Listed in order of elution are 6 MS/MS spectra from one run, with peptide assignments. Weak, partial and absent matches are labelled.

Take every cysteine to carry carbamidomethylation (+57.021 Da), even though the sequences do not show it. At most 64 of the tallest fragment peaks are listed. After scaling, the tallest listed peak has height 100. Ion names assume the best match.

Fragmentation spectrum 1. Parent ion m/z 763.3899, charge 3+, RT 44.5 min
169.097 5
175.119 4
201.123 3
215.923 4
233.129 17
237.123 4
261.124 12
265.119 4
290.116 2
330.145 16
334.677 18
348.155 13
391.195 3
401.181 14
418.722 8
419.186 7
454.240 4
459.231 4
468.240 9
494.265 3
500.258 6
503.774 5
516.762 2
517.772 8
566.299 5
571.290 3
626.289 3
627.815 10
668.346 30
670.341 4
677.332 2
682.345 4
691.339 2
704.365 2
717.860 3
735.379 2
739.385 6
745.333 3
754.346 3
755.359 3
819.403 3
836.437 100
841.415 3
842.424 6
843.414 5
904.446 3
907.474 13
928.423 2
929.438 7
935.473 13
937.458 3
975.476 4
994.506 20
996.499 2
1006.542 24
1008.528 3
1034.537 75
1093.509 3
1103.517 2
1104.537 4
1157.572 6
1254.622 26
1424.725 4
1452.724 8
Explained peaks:
| m/z | ion |
|---|---|
| 175.119 | y(1) +R |
| 500.258 | y(6) |
| 571.290 | y(7) +A |
| 668.346 | y(8) +P |
| 334.677 | y(8)(2+) |
| 739.385 | y(9) +A |
| 836.437 | y(10) +P |
| 418.722 | y(10)(2+) |
| 907.474 | y(11) +A |
| 454.240 | y(11)(2+) |
| 994.506 | y(12) +S |
| 1157.572 | y(13) +Y |
| 1254.622 | y(14) +P |
| 627.815 | y(14)(2+) |
| 1424.725 | y(16) +AV |
| 935.473 | b(11) |
| 468.240 | b(11)(2+) |
| 1034.537 | b(12) +V |
| 517.772 | b(12)(2+) |
| 566.299 | b(13)(2+) +P |
| 1452.724 | b(16) +YSA |
| 819.403 | y(10)-17 |
| 459.231 | b(11)-18(2+) |
| 682.345 | b(15)-18(2+) |
| 717.860 | b(16)-18(2+) |
| 1006.542 | a(12) |
| 169.097 | PA internal |
| 233.129 | PY-28 internal |
| 261.124 | PY internal |
| 330.145 | PYS-18 internal |
| 348.155 | PYS internal |
Ranking:
- SSGPGR(me)GGPPAVPYSAPAPAGGPGGR [very weak]
Observed mass: 2287.148 Da

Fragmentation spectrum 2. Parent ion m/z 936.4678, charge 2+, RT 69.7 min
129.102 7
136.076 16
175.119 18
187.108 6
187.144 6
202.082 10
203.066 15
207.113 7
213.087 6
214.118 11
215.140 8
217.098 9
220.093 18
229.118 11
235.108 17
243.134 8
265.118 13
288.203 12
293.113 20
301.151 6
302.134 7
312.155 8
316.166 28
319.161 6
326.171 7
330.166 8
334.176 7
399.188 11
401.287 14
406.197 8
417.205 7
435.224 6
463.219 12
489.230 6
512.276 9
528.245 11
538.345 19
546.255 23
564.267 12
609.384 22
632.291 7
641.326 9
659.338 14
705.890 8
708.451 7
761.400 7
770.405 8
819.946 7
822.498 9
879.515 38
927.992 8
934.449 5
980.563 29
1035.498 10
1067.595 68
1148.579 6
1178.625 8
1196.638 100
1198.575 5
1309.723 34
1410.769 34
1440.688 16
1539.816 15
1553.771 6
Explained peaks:
| m/z | ion |
|---|---|
| 220.093 | y(2) +NS |
| 319.161 | y(3) +V |
| 293.113 | b(2) +EY |
| 406.197 | b(3) +L |
| 1035.498 | b(9) |
| 1440.688 | b(12) +YLE |
| 1553.771 | b(13) +I |
| 202.082 | y(2)-18 |
| 203.066 | y(2)-17 |
| 301.151 | y(3)-18 |
| 302.134 | y(3)-17 |
| 489.230 | b(4)-18 |
| 265.118 | a(2) |
| 136.076 | imm. Y |
Ranking:
- EYLTSSKPEYLEIVNS [strong]
Explained intensity: 17%; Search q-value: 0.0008; Observed mass: 1870.921 Da

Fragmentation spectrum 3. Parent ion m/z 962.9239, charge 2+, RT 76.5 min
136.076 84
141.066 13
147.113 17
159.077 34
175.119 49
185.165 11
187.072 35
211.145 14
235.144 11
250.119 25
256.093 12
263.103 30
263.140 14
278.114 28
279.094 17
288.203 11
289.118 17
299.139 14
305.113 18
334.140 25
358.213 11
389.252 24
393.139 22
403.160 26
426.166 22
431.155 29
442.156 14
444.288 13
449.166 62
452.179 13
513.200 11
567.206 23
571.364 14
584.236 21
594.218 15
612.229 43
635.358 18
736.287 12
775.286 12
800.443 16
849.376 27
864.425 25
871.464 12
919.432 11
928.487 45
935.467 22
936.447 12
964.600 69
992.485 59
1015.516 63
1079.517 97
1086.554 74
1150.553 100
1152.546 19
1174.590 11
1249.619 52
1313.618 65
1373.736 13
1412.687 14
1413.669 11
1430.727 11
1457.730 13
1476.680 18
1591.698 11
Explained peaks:
| m/z | ion |
|---|---|
| 175.119 | y(1) +R |
| 288.203 | y(2) +L |
| 389.252 | y(3) +T |
| 635.358 | y(5) +M(ox)V |
| 864.425 | y(7) +ND |
| 935.467 | y(8) +A |
| 992.485 | y(9) +G |
| 1079.517 | y(10) +S |
| 1150.553 | y(11) +A |
| 1313.618 | y(12) +Y |
| 1476.680 | y(13) +Y |
| 1591.698 | y(14) +D |
| 187.072 | b(2) +N(deam)A |
| 334.140 | b(3) +F |
| 449.166 | b(4) +D |
| 612.229 | b(5) +Y |
| 871.464 | y(8)-64 |
| 928.487 | y(9)-64 |
| 1015.516 | y(10)-64 |
| 1086.554 | y(11)-64 |
| 1249.619 | y(12)-64 |
| 1412.687 | y(13)-64 |
| 431.155 | b(4)-18 |
| 594.218 | b(5)-18 |
| 159.077 | a(2) |
| 584.236 | a(5) |
| 263.103 | FD internal |
| 426.166 | FDY internal |
| 513.200 | DYYA internal |
| 136.076 | imm. Y |
Ranking:
- N(deam)AFDYYASGANDM(ox)VTLR [very strong]
Explained intensity: 67%; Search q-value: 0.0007; Observed mass: 1923.833 Da

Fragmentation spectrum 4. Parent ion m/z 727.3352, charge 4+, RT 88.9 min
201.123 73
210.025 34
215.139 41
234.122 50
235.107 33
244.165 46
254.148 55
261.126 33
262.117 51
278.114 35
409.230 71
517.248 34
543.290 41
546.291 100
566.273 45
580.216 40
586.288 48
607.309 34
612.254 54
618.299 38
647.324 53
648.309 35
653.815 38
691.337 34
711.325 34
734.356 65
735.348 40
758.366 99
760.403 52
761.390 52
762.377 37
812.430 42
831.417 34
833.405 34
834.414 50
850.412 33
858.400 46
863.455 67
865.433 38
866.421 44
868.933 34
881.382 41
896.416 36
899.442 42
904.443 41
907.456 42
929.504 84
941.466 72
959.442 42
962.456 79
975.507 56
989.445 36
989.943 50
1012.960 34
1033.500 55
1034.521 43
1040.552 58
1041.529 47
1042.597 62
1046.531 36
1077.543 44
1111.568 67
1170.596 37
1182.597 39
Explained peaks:
| m/z | ion |
|---|---|
| 409.230 | y(3) +PHR |
| 546.291 | y(4) +H |
| 758.366 | y(6) +PD |
| 962.456 | y(8) +GF |
| 1033.500 | y(9) +A |
| 517.248 | y(9)(2+) |
| 618.299 | y(11)(2+) +TT |
| 653.815 | y(12)(2+) +A |
| 1012.960 | y(18)(2+) |
| 262.117 | b(2) +NF |
| 734.356 | b(6) |
| 881.382 | b(7) +M(ox) |
| 234.122 | a(2) |
Ranking:
- NFDPFLM(ox)LDEFDVATTAGFPDHPHR picked at isotope +1 [strong]
Explained intensity: 25%; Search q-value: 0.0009; Observed mass: 2905.312 Da (M+1 peak)

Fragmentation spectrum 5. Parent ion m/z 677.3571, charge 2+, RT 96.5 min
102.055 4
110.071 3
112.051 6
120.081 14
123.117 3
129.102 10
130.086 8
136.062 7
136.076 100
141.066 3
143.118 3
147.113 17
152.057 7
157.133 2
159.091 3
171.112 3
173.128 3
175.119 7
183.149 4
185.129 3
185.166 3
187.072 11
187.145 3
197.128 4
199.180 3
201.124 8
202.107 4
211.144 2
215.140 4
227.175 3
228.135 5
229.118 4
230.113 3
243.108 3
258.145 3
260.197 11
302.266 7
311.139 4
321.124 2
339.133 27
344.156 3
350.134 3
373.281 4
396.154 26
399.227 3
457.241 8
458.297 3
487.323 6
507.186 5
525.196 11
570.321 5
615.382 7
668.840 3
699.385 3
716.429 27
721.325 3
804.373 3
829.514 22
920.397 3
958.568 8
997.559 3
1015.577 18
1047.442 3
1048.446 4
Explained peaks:
| m/z | ion |
|---|---|
| 147.113 | y(1) +K |
| 260.197 | y(2) +L |
| 373.281 | y(3) +I |
| 487.323 | y(4) +N |
| 615.382 | y(5) +Q |
| 716.429 | y(6) +T |
| 829.514 | y(7) +L |
| 1015.577 | y(9) +GE |
| 339.133 | b(2) +(fo)-FY |
| 396.154 | b(3) +G |
| 525.196 | b(4) +E |
| 129.102 | y(1)-18 |
| 130.086 | y(1)-17 |
| 997.559 | y(9)-18 |
| 321.124 | b(2)-18 |
| 507.186 | b(4)-18 |
| 721.325 | b(6)-18 |
| 311.139 | a(2) |
| 668.840 | parent-17(2+) |
| 187.072 | GE internal |
| 187.145 | LT-28 internal |
| 197.128 | LT-18 internal |
| 199.180 | IL-28 internal |
| 215.140 | LT internal |
| 227.175 | IL internal |
| 228.135 | NI internal |
| 230.113 | TQ internal |
| 243.108 | QN internal |
| 344.156 | TQN internal |
| 350.134 | YGE internal |
| 457.241 | LTQN internal |
| 102.055 | imm. E |
| 120.081 | imm. F |
| 136.076 | imm. Y |
Ranking:
- (fo)-FYGELTQNILK [moderate]
Observed mass: 1352.700 Da

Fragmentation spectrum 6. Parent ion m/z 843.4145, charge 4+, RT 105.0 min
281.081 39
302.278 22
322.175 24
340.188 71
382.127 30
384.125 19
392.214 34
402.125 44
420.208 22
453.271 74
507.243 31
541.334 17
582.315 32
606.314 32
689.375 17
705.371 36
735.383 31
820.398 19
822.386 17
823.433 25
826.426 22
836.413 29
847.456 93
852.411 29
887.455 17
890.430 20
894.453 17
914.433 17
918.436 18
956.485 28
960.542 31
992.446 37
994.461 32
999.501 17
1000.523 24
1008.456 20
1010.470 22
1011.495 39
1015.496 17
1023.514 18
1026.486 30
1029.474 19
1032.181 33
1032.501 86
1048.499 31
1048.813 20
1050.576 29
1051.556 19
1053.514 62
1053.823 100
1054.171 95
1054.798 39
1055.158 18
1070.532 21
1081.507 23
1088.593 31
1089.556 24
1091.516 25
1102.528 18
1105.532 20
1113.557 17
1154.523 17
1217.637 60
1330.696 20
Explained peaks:
| m/z | ion |
|---|---|
| 392.214 | y(4) |
| 507.243 | y(5) +D |
| 606.314 | y(6) +V |
| 705.371 | y(7) +V |
| 852.411 | y(8) +M(ox) |
| 1081.507 | y(10) +TQ |
| 1015.496 | y(28)(3+) |
| 1053.514 | y(29)(3+) +N |
| 1113.557 | b(10)-17 |
Ranking:
- VINDNFGIKEALMTTVHAM(diox)TATQM(ox)VVDGTSK [very weak]
- VINDNFGIKEALM(ox)TTVHAM(diox)TATQMVVDGTSK [very weak]
Positional isomers that this scan does not fully resolve.
Observed mass: 3369.629 Da

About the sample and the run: The sample material stems from Ectocarpus siliculosus. The sample: strain: Ec32; material: histones from isolated nuclei; extract: acid-extracted histones, SDS-PAGE gel band, protease digest. The protease used was trypsin. MS instrument: Q Exactive HF-X | fragmentation: HCD.